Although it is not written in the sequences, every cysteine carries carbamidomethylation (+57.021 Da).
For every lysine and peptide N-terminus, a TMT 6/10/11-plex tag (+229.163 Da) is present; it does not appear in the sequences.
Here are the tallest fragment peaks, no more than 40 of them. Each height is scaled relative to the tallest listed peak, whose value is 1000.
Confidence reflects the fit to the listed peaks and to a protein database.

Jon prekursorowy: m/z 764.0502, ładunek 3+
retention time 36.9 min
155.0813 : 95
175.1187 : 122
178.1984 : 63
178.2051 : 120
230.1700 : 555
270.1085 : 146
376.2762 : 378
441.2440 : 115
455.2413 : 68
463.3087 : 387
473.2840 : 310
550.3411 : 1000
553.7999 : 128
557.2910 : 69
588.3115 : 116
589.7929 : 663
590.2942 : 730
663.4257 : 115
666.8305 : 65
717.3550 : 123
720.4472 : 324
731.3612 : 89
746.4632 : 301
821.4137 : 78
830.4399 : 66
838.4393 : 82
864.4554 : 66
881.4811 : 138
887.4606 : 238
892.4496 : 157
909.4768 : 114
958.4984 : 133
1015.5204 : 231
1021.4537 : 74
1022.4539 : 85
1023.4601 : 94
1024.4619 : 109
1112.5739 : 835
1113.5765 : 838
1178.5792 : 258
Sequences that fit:
* HREEGAPGDPGAGLEDNLAR | 0.99
Chemical formula: C92[13C]4H153N30[15N]O34; Explained intensity: 63%
Annotated peaks: 1113.5765 is y11 iso1 | 1112.5739 is y11 | 590.2942 is b9++ iso1 | 589.7929 is b9++ | 230.1700 is intact tag | 473.2840 is y4 | 1178.5792 is b9 | 887.4606 is y8 | 1015.5204 is y10 | 892.4496 is b6-NH3 | 270.1085 is internal-PGD | 881.4811 is a6 | 958.4984 is y9 | 717.3550 is y6 | 175.1187 is y1 | 588.3115 is y5 | 909.4768 is b6 | 838.4393 is b5 | 821.4137 is b5-NH3 | 455.2413 is b6++ | 830.4399 is y7 | 666.8305 is b11++

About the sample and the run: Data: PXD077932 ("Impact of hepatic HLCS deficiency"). The material is from Mus musculus. Sample details: run type: fraction series; material: liver; genotype: Hlcs floxed; time: 24 h fasted; tmt mix: eGFP-injected control and iCre-injected Hlcs liver knockout; fraction: 13. Proteolytic enzyme: trypsin. Fragmentation was carried out by HCD, with Orbitrap Fusion Lumos as the instrument.